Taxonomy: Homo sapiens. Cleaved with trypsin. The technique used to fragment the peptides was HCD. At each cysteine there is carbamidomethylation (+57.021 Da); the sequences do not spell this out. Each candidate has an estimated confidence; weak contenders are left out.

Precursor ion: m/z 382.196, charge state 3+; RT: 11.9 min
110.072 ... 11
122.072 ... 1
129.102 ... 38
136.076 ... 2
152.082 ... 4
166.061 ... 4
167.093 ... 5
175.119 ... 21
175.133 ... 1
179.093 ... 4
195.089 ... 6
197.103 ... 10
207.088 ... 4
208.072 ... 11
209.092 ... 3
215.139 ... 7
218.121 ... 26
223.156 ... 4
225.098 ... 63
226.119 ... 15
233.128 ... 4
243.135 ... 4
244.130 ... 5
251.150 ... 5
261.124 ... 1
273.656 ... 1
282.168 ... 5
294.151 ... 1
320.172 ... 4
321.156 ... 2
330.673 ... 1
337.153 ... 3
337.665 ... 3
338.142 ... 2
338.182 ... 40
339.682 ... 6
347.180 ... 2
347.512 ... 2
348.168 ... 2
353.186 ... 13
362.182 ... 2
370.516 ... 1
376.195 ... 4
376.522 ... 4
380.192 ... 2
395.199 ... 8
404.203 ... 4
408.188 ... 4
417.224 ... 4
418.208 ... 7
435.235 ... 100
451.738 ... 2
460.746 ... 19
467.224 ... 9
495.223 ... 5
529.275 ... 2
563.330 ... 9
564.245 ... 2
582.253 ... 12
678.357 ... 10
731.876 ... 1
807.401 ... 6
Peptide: SHLEDKPYR
Match probability: 99%
Chemical formula: C50H77N15O16 | Calculated mass: 1143.5673 Da | Matched intensity: 80% | Bonds covered: 8 of 8 | Protein match: Zinc finger protein 408 (ZNF408, Q9H9D4) | Organism: Homo sapiens | Neutral mass: 1143.566 Da
Fragment assignments:
m/z 110.072: imm H
m/z 136.076: imm Y
m/z 175.119: y1
m/z 197.103: a2
m/z 207.088: b2-H2O
m/z 215.139: int LE-CO
m/z 218.121: y3++
m/z 223.156: int HL-CO
m/z 225.098: b2
m/z 233.128: int PY-CO
m/z 243.135: int LE
m/z 244.130: int DK
m/z 251.150: int HL
m/z 261.124: int PY
m/z 273.656: y4-NH3++
m/z 282.168: y4++
m/z 320.172: b3-H2O
m/z 321.156: y2-NH3
m/z 330.673: y5-H2O++
m/z 338.182: b3
m/z 339.682: y5++
m/z 353.186: y8+++
m/z 362.182: int HLE-H2O
m/z 376.195: parent-H2O+++
m/z 376.522: parent-NH3+++
m/z 380.192: int HLE
m/z 395.199: b7-H2O++
m/z 404.203: b7++
m/z 417.224: y3-H2O
m/z 418.208: y3-NH3
m/z 435.235: y3
m/z 451.738: y7-H2O++
m/z 460.746: y7++
m/z 467.224: b4
m/z 495.223: int HLED
m/z 529.275: y8++
m/z 563.330: y4
m/z 564.245: b5-H2O
m/z 582.253: b5
m/z 678.357: y5
m/z 807.401: b7